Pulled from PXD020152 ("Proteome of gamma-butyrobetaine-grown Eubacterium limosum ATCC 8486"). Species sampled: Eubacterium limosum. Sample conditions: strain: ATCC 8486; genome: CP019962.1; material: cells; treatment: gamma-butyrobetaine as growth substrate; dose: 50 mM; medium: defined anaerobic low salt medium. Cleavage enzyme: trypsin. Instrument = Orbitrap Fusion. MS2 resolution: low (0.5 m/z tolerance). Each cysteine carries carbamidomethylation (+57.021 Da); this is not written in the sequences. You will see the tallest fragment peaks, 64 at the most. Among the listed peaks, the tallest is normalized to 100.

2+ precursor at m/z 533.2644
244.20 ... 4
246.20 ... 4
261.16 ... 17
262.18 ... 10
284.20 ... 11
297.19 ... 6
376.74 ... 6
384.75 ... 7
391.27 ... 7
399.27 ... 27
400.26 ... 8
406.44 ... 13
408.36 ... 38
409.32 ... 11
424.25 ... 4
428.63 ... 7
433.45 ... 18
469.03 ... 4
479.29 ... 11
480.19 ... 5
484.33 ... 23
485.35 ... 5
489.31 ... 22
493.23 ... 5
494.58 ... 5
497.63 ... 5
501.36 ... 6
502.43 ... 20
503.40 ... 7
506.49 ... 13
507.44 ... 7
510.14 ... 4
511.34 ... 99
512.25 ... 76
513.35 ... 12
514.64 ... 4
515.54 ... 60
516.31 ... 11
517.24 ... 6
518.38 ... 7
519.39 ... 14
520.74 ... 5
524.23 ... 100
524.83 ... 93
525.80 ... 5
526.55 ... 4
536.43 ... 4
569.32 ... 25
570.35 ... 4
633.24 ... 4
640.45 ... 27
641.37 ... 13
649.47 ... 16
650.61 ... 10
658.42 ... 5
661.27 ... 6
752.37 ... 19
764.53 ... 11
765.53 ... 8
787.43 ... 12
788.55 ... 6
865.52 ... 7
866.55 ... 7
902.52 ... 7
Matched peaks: 524.23 precursor-H2O++, 408.36 y3+, 399.27 b4-H2O+, 640.45 b7-H2O+, 569.32 b6-H2O+, 433.45 y8++, 261.16 y2+, 649.47 y6+, 519.39 y5-NH3+, 641.37 b7-H2O+ isotope, 787.43 b8-H2O+, 764.53 y7+, 409.32 y3+ isotope, 479.29 y4+, 284.20 b3-H2O+, 400.26 b4-H2O+ isotope, 865.52 y8+, 391.27 y3-NH3+, 902.52 b9-NH3+, 788.55 b8-H2O+ isotope, 658.42 b7+, 480.19 y4+ isotope, 244.20 y2-NH3+, 536.43 y5+, 570.35 b6-H2O+ isotope
Leading candidate: EATDLGAFNK [0.99]
Chemical formula: C46H72N12O17
Calculated mass: 1064.5138 Da
Backbone bonds with an ion: 7 of 9